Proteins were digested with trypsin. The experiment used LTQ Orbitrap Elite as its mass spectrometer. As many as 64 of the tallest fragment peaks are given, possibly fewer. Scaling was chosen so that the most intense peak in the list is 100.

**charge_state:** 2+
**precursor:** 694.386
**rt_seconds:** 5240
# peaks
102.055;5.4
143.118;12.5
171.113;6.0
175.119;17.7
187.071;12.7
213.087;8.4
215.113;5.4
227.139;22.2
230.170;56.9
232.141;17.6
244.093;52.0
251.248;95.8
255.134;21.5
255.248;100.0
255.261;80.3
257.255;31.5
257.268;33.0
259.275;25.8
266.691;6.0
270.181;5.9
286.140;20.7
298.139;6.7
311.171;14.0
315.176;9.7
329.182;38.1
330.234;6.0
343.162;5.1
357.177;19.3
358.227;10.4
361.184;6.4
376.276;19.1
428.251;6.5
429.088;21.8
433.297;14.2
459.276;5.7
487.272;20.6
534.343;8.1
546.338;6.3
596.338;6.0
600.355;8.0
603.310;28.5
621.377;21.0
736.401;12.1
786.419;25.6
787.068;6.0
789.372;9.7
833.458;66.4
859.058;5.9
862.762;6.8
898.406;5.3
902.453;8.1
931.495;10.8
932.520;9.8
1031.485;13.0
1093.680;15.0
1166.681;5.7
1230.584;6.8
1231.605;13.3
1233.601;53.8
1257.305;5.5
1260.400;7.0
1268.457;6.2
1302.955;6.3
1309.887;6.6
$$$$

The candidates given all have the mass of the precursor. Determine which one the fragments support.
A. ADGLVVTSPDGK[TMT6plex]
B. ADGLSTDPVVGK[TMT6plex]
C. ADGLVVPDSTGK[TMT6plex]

Option C: ADGLVVPDSTGK[TMT6plex]. The b and y ion matches total 7 for A, 5 for B and 10 for C.

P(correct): 0.99
What each peak is:
| m/z | ion |
|---|---|
| 376.28 | y1 |
| 433.30 | y2 |
| 534.34 | y3 |
| 621.38 | y4 |
| 736.40 | y5 |
| 833.46 | y6 |
| 932.52 | y7 |
| 187.07 | b2 |
| 244.09 | b3 |
| 357.18 | b4 |
| 329.18 | a4 |
| 230.17 | intact tag |